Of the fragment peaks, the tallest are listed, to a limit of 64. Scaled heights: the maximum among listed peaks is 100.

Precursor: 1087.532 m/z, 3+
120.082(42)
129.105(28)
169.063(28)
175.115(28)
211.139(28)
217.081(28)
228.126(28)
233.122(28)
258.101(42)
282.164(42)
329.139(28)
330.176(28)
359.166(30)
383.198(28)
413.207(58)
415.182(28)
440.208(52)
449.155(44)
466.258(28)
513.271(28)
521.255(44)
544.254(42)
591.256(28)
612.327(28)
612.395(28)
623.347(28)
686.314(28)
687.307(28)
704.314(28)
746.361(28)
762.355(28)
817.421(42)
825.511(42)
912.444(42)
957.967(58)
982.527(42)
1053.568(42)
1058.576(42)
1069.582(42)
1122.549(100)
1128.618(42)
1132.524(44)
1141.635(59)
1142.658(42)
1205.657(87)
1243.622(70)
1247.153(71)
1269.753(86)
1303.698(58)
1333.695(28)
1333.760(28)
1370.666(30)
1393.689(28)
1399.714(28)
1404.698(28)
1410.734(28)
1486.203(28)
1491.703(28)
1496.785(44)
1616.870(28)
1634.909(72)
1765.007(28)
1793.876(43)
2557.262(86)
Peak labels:
ion	m/z
F immonium	120.08
y(1)	175.12
y(5)-NH3^2	330.18
internal DDAI	415.18
b(7)-H2O	686.31
b(7)	704.31
y(16)^2	957.97
y(19)^2	1122.55
b(11)	1132.52
y(10)	1205.66
y(21)^2	1243.62
y(11)-CH4SO	1269.75
y(11)	1333.76
y(26)^2	1486.20
y(12)	1496.79
y(22)	2557.26
Candidate peptides:
  AAFDDAIAELDTLSEDSYKDSTLIM[Oxidation]QLLR: 90%
Formula: C141H226N34O52S | Monoisotopic mass: 3259.5806 Da | Intensity explained: 31% | Cleavages seen: 10 of 28 | Observed mass: 3259.574 Da | Residues whose order the peaks leave open: A1-F3, D4-I7, E9-L10, T12-L13, S14-S17, D20-L28

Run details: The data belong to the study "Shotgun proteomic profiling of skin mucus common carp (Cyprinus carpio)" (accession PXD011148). The sample material stems from Cyprinus carpio. Mucus solubilized in urea/thiourea/CHAPS lysis buffer, sonicated; 1D SDS-PAGE, silver staining, in-gel trypsin digestion; nano-LC on a 25 cm PepMap C18 column, TripleTOF 5600+ with IDA library runs and SWATH quantification. The sample: material: skin mucus; treatment: Ichthyophthirius multifiliis exposure by cohabitation; time: 1 day post-exposure; group: exposed 1 day. The proteins had been digested by trypsin. Instrument | TripleTOF 5600.